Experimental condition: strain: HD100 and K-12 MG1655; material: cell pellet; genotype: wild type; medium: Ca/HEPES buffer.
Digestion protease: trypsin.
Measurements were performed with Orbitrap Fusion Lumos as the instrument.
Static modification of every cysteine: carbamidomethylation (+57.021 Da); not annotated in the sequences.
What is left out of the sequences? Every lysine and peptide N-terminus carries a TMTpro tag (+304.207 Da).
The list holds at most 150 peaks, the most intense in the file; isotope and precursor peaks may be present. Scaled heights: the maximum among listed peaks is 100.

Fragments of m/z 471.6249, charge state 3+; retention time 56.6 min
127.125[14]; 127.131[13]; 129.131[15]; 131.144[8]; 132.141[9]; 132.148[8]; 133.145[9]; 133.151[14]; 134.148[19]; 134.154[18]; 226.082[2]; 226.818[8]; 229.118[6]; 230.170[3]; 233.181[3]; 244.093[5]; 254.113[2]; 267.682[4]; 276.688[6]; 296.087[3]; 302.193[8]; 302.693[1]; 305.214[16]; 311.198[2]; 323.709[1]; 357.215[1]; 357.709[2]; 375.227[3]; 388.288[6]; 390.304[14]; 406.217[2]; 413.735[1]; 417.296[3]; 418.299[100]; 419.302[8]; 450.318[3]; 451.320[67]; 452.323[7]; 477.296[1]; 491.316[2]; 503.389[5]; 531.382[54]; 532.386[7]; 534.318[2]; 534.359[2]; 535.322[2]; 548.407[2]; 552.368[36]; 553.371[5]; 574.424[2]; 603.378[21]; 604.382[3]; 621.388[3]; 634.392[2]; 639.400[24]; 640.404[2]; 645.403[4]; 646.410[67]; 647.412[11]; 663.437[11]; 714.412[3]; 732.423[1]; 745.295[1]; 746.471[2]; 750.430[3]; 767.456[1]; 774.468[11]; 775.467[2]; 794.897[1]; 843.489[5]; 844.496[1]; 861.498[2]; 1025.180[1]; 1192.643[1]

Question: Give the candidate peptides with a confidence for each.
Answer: LLDQSTK, very strong, 99%

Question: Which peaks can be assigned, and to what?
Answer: reporter ion = 127.125, reporter ion = 127.131, reporter ion = 129.131, reporter ion = 131.144, reporter ion = 132.141, reporter ion = 132.148, reporter ion = 133.145, reporter ion = 133.151, reporter ion = 134.148, reporter ion = 134.154, LD internal = 229.118, DQ internal = 244.093, y2-H2O++ = 267.682, y2++ = 276.688, intact tag = 305.214, y3-H2O++ = 311.198, y4-H2O++ = 375.227, a1+ = 390.304, b1+ = 418.299, b1+ isotope = 419.302, y1+ = 451.320, y1+ isotope = 452.323, a2+ = 503.389, b2+ = 531.382, b2+ isotope = 532.386, y2-H2O+ = 534.359, y2+ = 552.368, y2+ isotope = 553.371, y3-H2O+ = 621.388, y3+ = 639.400, y3+ isotope = 640.404, b3+ = 646.410, b3+ isotope = 647.412, a4+ = 746.471, y4-NH3+ = 750.430, y4+ = 767.456, b4+ = 774.468, b4+ isotope = 775.467, b5-H2O+ = 843.489, b5-H2O+ isotope = 844.496, b5+ = 861.498

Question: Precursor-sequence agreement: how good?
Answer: The computed m/z is 471.6250; the error is therefore -0.2 ppm.

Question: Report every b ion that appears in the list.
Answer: b1, b2, b3, b4 and b5.

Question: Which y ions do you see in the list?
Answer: y1, y2, y3 and y4.